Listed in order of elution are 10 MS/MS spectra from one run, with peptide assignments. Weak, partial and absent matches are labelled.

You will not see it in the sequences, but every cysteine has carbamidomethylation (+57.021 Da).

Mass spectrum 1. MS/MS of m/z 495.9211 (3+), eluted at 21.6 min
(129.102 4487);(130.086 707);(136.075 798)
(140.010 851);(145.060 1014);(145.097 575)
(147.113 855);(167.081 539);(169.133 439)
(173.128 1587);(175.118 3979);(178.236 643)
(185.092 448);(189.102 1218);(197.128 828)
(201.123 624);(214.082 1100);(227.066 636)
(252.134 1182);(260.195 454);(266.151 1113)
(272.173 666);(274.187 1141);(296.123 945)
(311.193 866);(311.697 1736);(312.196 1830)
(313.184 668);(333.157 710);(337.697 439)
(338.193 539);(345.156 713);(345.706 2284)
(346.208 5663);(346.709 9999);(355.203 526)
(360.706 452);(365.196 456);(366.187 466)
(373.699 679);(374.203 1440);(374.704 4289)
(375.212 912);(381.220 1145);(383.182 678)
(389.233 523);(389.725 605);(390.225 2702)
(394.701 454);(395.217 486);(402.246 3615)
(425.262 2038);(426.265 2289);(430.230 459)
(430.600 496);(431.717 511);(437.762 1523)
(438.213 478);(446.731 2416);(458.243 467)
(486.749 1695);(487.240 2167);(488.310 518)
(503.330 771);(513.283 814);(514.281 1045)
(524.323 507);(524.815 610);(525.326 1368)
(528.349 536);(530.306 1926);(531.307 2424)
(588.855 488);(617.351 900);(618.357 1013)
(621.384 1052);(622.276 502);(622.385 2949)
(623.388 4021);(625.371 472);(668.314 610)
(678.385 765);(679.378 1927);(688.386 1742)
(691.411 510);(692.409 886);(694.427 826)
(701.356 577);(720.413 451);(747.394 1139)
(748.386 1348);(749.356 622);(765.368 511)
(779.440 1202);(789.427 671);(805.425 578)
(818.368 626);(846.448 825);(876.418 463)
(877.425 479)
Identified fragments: no assignments
Leading candidate: no peptide assigned

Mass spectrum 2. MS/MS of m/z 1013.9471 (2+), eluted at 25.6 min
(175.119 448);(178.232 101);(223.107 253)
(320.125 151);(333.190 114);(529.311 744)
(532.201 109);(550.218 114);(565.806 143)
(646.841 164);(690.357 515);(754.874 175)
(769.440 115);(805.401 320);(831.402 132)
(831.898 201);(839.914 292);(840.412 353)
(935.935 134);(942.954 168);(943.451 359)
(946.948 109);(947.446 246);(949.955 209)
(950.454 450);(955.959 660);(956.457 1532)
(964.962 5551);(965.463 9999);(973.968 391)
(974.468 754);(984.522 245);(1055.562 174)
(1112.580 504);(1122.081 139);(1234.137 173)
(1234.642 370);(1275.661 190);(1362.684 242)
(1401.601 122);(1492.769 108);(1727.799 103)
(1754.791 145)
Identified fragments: no assignments
Leading candidate: unidentified

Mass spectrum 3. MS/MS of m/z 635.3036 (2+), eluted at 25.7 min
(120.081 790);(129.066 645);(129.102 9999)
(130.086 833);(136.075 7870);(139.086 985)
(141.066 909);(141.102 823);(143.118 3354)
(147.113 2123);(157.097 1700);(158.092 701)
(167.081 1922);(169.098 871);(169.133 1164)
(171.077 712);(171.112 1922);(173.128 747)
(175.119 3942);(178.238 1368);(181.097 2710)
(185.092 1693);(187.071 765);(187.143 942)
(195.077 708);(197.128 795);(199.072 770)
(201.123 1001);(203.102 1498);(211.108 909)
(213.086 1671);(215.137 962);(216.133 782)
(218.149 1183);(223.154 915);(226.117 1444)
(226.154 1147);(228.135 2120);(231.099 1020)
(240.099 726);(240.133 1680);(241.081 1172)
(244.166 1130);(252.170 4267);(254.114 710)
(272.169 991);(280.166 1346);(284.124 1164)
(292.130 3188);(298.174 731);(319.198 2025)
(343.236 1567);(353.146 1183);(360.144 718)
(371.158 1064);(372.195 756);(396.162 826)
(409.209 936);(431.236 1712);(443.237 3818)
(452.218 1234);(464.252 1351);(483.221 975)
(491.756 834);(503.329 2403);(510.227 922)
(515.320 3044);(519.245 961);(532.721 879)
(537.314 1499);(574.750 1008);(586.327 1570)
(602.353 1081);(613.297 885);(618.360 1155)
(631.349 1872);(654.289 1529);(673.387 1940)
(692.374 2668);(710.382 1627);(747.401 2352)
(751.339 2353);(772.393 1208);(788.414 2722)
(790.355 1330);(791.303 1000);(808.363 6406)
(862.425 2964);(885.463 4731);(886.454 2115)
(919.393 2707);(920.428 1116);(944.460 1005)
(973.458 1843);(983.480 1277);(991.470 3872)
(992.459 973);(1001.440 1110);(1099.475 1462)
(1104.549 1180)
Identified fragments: y_1-H2O 129.10, imm(Y) 136.08, y_8 808.36, a_2 143.12, y_9-NH3 919.39, y_7 751.34, y_1 147.11, b_2 171.11, y_8-H3PO4 710.38, y_3 343.24, y_6 654.29, y_10 1099.48, y_8-H2O 790.36, y_4 510.23, y_1-NH3 130.09
Leading candidate: AVYQGPGSS[+79.9663]PVK
Estimated confidence: favoured

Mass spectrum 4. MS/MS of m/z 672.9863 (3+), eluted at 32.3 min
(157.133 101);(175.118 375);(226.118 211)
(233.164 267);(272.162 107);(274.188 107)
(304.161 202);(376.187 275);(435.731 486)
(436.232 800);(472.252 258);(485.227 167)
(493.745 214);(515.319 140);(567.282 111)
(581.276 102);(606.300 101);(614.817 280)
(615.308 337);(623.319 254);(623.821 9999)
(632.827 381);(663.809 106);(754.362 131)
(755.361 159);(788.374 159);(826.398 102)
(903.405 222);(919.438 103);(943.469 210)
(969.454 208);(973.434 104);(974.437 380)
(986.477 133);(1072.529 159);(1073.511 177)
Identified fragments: y_1 175.12, y_4 623.32, b_9-H3PO4 754.36, y_4-NH3 606.30
Leading candidate: LGATVADS[+79.9663]GVGRTEEYRR
Estimated confidence: outside chance
Also possible: LGAT[+79.9663]VADSGVGRTEEYRR - outside chance; LGATVADSGVGRT[+79.9663]EEYRR - outside chance

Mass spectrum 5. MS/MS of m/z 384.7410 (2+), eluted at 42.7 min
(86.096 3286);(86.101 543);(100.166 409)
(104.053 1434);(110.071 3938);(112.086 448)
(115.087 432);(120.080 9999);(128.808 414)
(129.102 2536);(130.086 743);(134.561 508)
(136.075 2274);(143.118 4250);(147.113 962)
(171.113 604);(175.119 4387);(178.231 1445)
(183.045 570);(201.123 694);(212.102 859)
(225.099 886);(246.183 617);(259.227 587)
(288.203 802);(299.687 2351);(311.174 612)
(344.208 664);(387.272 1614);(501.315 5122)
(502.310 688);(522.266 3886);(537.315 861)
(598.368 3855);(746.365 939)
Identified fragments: y_4 501.32, y_1 175.12, a_2 143.12, y_5 598.37, imm(L/I) 86.10, y_5 2+ 299.69, y_3 387.27, internal PN 212.10, y_2 288.20, internal PNV 311.17, b_2 171.11, imm(R-NH3) 112.09
Leading candidate: GIPNVLR
Estimated confidence: probable
Calculated monoisotopic mass: 767.4654 Da; Protein's organism: Mus musculus

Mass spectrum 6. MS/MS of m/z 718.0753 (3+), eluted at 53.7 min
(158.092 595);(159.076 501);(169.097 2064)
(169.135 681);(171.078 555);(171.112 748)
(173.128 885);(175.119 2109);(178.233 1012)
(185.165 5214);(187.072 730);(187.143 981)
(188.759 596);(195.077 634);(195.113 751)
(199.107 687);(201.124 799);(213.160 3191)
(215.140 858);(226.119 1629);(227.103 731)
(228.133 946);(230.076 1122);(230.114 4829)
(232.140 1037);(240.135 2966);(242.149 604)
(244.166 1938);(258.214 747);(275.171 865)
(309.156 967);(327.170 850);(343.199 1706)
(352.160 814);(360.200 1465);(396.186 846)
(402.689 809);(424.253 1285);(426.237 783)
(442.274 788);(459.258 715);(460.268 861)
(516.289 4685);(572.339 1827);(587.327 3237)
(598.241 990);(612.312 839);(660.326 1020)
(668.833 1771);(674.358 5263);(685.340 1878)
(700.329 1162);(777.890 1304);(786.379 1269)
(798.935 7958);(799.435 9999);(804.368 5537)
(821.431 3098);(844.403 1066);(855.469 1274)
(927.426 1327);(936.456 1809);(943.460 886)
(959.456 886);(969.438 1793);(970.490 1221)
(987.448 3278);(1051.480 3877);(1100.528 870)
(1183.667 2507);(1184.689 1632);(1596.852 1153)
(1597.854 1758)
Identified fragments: no assignments
Leading candidate: not identified

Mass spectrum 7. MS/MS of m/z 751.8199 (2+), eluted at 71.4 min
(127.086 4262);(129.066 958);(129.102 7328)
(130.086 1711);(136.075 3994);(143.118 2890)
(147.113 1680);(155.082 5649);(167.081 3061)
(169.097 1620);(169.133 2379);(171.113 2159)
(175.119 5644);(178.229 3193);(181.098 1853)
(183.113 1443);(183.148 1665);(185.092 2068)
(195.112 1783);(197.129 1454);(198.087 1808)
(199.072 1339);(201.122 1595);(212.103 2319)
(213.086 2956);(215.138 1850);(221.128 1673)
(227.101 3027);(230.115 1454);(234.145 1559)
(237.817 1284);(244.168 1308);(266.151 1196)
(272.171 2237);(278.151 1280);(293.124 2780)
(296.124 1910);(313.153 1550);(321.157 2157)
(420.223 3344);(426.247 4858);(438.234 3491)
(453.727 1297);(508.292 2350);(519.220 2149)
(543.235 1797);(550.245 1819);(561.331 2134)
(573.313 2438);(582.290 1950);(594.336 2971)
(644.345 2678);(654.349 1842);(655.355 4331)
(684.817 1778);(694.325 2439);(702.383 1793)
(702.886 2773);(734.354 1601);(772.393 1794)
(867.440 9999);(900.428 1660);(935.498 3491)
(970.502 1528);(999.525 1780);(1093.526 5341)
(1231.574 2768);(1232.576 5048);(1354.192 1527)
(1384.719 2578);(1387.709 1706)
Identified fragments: no assignments
Leading candidate: none found

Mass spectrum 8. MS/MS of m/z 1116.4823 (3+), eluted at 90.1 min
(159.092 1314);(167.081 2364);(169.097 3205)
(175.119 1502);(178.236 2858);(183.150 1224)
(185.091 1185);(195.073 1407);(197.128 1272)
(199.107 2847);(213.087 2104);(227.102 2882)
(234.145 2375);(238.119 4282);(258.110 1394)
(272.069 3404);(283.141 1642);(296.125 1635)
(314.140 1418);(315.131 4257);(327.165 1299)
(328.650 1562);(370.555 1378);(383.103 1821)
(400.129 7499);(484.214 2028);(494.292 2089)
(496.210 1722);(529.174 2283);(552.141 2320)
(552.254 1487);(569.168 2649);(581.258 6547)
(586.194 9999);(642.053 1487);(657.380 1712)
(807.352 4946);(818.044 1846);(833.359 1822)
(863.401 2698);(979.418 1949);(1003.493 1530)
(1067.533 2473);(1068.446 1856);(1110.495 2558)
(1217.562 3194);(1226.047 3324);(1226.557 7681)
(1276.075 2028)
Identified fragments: no assignments
Leading candidate: unknown

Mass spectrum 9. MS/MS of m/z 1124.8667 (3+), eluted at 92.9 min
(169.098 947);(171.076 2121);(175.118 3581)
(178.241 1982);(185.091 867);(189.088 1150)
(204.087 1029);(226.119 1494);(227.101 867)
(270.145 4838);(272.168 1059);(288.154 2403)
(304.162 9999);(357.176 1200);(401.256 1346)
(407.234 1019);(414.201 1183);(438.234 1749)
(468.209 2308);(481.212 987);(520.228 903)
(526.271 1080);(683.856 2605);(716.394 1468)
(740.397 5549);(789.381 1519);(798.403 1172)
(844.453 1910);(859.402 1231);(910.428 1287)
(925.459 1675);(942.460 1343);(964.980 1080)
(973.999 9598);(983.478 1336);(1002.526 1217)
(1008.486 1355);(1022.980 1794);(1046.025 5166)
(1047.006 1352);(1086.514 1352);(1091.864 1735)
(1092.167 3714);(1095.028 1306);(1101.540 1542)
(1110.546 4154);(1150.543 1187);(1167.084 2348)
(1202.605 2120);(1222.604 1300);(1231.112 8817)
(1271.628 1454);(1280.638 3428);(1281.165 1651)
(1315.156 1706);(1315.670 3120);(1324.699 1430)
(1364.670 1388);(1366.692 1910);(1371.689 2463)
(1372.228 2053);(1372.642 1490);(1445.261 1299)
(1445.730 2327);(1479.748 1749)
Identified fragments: y_2 304.16, y_18-H3PO4 2+ 974.00, y_24-H3PO4 2+ 1231.11, y_13-H3PO4 2+ 740.40, y_20-H3PO4 2+ 1046.03, b_3-H2O 270.15, y_21-H3PO4 2+ 1110.55, y_1 175.12, y_25-H3PO4 2+ 1280.64, y_12-H3PO4 2+ 683.86, b_3 288.15, y_22-H3PO4 2+ 1167.08, internal PPSAD 468.21, b_2-H2O 171.08, y_23-H3PO4 2+ 1202.61, b_9-H3PO4 844.45, y_12-H3PO4 1366.69, y_18 2+ 1022.98, y_17-H3PO4 2+ 925.46, y_13 2+ 789.38, internal QP 226.12, b_7-H3PO4 716.39, y_20-NH3 2+ 1086.51, y_8-NH3 942.46, y_20 2+ 1095.03, y_21-H2O 2+ 1150.54, b_2 189.09, internal SP 185.09
Leading candidate: STVFLS[+79.9663]VGAIEGSPPSADLPS[+79.9663]LQPSRSIDER
Estimated confidence: uncertain
Also possible: STVFLS[+79.9663]VGAIEGSPPSADLPSLQPSRS[+79.9663]IDER - outside chance; STVFLS[+79.9663]VGAIEGSPPSADLPSLQPS[+79.9663]RSIDER - outside chance
Protein's organism: Mus musculus

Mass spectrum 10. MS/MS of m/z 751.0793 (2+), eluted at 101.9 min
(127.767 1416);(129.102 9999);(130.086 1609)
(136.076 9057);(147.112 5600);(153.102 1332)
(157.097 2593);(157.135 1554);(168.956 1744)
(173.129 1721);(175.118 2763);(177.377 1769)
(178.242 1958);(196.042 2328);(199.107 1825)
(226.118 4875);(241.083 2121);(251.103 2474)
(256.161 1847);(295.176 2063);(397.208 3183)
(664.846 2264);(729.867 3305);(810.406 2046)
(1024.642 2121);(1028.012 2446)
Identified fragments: no assignments
Leading candidate: unknown

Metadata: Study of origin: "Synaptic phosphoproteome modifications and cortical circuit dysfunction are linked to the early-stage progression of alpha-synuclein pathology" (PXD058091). The sample originates from Mus musculus. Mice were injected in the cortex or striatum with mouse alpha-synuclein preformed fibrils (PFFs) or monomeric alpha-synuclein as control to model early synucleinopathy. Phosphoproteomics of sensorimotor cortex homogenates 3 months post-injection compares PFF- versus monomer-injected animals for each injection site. Cortex homogenized in ammonium bicarbonate with inhibitors, acetone precipitated, reduced/alkylated (iodoethanol), barocycler trypsin digestion, C18 desalting, PolyMAC phosphopeptide enrichment; nanoLC C18 160-min gradient, Orbitrap Fusion Lumos DDA HCD. Cleavage enzyme: trypsin. Data were collected with HCD fragmentation on Orbitrap Fusion Lumos.